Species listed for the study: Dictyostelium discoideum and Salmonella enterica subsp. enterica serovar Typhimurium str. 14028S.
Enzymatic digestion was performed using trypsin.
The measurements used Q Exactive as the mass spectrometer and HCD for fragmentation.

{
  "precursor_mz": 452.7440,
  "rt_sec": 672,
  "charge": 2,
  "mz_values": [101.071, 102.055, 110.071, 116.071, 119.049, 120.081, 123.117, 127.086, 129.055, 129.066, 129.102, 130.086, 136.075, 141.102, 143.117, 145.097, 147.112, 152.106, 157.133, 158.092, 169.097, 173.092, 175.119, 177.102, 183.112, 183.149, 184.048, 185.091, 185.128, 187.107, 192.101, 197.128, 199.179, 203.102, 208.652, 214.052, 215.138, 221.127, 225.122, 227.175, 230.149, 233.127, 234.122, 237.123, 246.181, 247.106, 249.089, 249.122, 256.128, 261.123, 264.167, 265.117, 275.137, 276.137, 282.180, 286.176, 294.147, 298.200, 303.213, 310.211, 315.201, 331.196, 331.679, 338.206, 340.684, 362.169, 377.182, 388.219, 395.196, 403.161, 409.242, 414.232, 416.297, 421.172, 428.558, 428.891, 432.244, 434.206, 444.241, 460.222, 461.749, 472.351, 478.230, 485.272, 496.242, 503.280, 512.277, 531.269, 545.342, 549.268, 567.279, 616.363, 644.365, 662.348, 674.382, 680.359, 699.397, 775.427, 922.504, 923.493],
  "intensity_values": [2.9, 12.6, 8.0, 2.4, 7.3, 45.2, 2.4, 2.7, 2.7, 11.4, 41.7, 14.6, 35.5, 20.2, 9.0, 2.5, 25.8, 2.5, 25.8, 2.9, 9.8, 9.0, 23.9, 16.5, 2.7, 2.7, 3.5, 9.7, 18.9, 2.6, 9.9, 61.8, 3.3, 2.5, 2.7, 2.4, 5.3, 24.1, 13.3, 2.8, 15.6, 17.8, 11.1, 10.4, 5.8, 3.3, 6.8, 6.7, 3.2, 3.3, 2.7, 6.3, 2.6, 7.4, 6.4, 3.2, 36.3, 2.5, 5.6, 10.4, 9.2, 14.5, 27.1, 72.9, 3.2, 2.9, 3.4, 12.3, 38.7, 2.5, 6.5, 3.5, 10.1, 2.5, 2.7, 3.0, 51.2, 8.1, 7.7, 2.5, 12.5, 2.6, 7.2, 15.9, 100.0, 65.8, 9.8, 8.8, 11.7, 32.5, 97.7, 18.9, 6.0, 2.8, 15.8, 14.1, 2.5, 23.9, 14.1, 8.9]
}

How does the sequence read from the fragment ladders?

The precursor's neutral mass is 903.473 Da, given m/z 452.7440 and charge 2+.

We read the y series from the C-terminus, starting from water plus a proton (19.018):
y1 147.112: +128.094 = K
y2 294.147: +147.035 = M(+15.99)
y3 395.196: +101.049 = T
y4 496.242: +101.046 = T
y5 567.279: +71.037 = A
y6 680.359: +113.080 = L/I
Delta (MH+ - last y): 224.12 = a stretch of undetermined residues

b ions read from the N-terminal end; the starting point is a proton (1.007):
b ion 225.122: +224.115 = a stretch of undetermined residues
b ion 338.206: +113.084 = L/I
b ion 409.242: +71.036 = A

Sequence with mass gaps: (224.115 Da)LATTM[Oxidation]K. Any L could be I.

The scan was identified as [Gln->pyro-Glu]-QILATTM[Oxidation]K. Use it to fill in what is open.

224.115 Da is [Gln->pyro-Glu]-QI, whose residues add up to 224.116.
The whole peptide comes to 903.474 Da, against 903.473 measured.

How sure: 0.99
Peak assignments: immonium Q (101.071); y1-H2O+ (129.102); y1-NH3+ (130.086); AT-CO internal (145.097); y1+ (147.112); LA-CO internal (157.133); AT internal (173.092); TT-H2O internal (185.091); LA internal (185.128); a2+ (197.128); IL-CO internal (199.179); TT internal (203.102); b2+ (225.122); IL internal (227.175); y2-CH4SO+ (230.149); TM[Oxidation] internal (249.089); y5-H2O++ (275.137); y2-H2O+ (276.137); LAT internal (286.176); y2+ (294.147); a3+ (310.211); y3-CH4SO+ (331.196); y6-H2O++ (331.679); b3+ (338.206); y6++ (340.684); y3-H2O+ (377.182); y7-H2O++ (388.219); y3+ (395.196); b4+ (409.242); ATTM[Oxidation] internal (421.172); y4-CH4SO+ (432.244); y4-H2O+ (478.230); y4+ (496.242); y5-CH4SO+ (503.280); y5-H2O+ (549.268); y5+ (567.279); y6-CH4SO+ (616.363); y6-H2O+ (662.348); y6+ (680.359)